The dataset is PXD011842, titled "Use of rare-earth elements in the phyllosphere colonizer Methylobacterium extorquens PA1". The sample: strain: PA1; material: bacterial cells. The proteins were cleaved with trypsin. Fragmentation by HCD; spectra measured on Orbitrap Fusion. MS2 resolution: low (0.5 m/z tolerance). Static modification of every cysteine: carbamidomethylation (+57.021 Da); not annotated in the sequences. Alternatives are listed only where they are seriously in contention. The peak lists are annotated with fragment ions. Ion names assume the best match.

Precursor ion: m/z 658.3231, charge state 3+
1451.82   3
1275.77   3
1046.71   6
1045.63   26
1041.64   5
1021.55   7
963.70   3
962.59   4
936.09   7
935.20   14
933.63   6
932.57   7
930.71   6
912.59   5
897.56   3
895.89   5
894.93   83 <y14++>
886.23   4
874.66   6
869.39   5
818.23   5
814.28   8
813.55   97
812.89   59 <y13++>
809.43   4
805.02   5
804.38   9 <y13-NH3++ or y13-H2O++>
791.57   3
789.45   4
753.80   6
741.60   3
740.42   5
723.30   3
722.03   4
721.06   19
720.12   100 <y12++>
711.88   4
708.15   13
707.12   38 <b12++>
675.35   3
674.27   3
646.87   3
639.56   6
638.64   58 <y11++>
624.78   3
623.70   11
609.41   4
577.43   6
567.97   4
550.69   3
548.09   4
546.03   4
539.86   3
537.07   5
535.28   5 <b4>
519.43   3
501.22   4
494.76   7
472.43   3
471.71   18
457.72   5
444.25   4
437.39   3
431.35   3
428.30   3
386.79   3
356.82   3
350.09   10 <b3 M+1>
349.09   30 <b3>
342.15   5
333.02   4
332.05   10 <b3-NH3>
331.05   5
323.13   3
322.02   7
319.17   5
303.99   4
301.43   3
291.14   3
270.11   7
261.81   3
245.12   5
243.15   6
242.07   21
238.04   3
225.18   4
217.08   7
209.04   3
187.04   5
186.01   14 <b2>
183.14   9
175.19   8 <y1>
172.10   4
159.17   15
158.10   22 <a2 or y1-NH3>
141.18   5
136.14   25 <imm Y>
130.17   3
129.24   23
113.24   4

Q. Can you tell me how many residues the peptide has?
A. Number of residues: 16.

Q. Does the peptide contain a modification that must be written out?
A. No, nothing to report.

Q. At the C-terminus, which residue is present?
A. That is arginine (R).

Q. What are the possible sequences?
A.
1. NAYWYGSQLSIEETRR (0.99)

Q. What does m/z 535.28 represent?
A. At m/z 535.28: b4, corresponding to the first 4 residues (NAYW), charge 1+.